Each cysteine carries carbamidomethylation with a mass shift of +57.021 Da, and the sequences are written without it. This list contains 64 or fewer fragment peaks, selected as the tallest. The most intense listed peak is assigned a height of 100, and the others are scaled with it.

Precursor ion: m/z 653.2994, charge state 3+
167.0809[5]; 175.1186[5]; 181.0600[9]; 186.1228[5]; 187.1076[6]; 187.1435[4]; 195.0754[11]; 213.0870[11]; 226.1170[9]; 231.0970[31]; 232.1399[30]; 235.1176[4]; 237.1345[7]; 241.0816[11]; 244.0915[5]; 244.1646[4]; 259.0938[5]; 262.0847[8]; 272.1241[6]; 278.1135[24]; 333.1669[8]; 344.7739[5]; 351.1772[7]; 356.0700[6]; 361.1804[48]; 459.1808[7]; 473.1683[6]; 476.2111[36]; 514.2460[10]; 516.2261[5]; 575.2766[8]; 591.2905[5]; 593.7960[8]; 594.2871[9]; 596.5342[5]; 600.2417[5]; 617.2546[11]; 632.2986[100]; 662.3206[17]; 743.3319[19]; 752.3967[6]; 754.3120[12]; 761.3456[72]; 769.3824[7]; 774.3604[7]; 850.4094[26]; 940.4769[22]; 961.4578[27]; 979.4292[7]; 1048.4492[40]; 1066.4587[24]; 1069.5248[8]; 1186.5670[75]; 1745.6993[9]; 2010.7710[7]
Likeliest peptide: EEYNVHPQSIEGVDEGR
Confidence: very strong
Calculated monoisotopic mass: 1956.8813 Da; Precursor error: -2.5 ppm; Bond coverage: 11 of 16; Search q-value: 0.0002; Measured neutral mass: 1956.876 Da
Peak labels: {"y1": 175.12, "y2": 232.14, "y3": 361.18, "y4": 476.21, "y5": 575.28, "y6": 632.30, "y7": 761.35, "y9": 961.46, "y11": 1186.57, "y11++": 593.80, "y12++": 662.32, "y15++": 850.41, "b2": 259.09, "y4-NH3": 459.18, "y7-H2O": 743.33, "b2-H2O": 241.08, "b5-H2O": 617.25, "b6-H2O": 754.31, "b8-H2O": 979.43, "b9-H2O": 1066.46, "a2": 231.10, "int PQ": 226.12, "int HP": 235.12, "int VH": 237.13, "int GVD": 272.12, "int YN": 278.11, "int NVH": 351.18}

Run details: Recorded for this sample: organism: Bdellovibrio bacteriovorus; material: cells; extract: whole cell extract; method: Q Exactive, HCD, 120 min gradient. For digestion, trypsin was used. Peptide fragmentation: HCD.